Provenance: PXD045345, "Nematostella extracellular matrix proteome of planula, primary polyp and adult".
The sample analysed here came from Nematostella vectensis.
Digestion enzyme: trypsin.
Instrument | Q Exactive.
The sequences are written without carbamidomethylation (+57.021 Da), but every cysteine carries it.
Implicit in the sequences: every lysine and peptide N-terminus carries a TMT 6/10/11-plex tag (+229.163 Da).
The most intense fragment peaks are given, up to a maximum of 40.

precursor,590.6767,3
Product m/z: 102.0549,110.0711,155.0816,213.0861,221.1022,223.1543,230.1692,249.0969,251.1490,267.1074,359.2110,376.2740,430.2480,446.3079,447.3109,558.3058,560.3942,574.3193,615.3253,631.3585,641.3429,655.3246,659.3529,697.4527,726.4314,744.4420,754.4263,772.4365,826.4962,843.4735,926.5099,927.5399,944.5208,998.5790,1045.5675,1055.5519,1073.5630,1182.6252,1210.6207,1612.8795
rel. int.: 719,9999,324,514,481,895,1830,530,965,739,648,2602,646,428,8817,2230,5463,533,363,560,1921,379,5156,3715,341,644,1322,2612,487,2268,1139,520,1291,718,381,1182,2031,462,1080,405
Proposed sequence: EAQTIATEHLAK (0.99)
Chemical formula: C72[13C]8H134N18[15N]2O24
Calculated monoisotopic mass: 1769.0089 Da
Precursor error: -0.4 ppm
Backbone bonds with an ion: 11 of 11
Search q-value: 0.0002
Protein match: 14-3-3 domain-containing protein (NEMVEDRAFT_v1g104509, A7S4S2)
Peak labels:
mz,ion
102.0549,imm(E)
110.0711,imm(H)
223.1543,int HL-CO
230.1692,intact tag
249.0969,int EH-H2O
251.1490,int HL
267.1074,int EH
359.2110,b1
376.2740,y1
430.2480,b2
447.3109,y2
558.3058,b3
560.3942,y3
631.3585,a4
641.3429,b4-H2O
659.3529,b4
697.4527,y4
744.4420,a5
754.4263,b5-H2O
772.4365,b5
826.4962,y5
843.4735,b6
926.5099,b7-H2O
927.5399,y6
944.5208,b7
998.5790,y7
1045.5675,a8
1055.5519,b8-H2O
1073.5630,b8
1182.6252,a9
1210.6207,b9